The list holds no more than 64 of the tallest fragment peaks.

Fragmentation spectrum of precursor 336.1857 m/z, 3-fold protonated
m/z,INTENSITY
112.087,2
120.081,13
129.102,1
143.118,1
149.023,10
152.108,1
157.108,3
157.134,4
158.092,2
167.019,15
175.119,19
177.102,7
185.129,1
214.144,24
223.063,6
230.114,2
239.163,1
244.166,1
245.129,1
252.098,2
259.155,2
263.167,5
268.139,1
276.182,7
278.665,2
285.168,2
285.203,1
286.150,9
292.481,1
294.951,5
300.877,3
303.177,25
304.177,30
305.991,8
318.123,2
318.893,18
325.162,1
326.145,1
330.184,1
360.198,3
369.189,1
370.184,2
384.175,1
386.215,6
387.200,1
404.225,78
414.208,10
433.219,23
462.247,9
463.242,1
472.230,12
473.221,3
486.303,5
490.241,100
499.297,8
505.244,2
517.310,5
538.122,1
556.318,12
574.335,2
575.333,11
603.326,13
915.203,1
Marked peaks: {"112.087": "R-NH3 immonium", "120.081": "F immonium", "157.108": "y1-H2O", "158.092": "y1-NH3", "175.119": "y1", "230.114": "internal TQ", "259.155": "y4²⁺", "276.182": "a2", "278.665": "y5-H2O²⁺", "285.168": "y2-H2O", "286.150": "y2-NH3", "303.177": "y2", "304.177": "b2", "330.184": "precursor-H2O³⁺", "386.215": "y3-H2O", "387.200": "y3-NH3", "404.225": "y3", "433.219": "b3", "462.247": "a4", "472.230": "b4-H2O", "490.241": "b4", "499.297": "y4-H2O", "517.310": "y4", "556.318": "y5-H2O", "574.335": "y5", "575.333": "a5", "603.326": "b5"}
Peptide call: RFEGLTQR
Probability: 99%
PTMs: none
Elemental formula: C43H71N15O13
Calculated mass: 1005.5356 Da
From protein: Serine/threonine-protein kinase 38-like (STK38L, Q9Y2H1)
Location: 445-452
Species: Homo sapiens
Measured neutral mass: 1005.535 Da

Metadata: Biological source: Homo sapiens. The peptides come from proteins digested with trypsin. The experiment used HCD for fragmentation.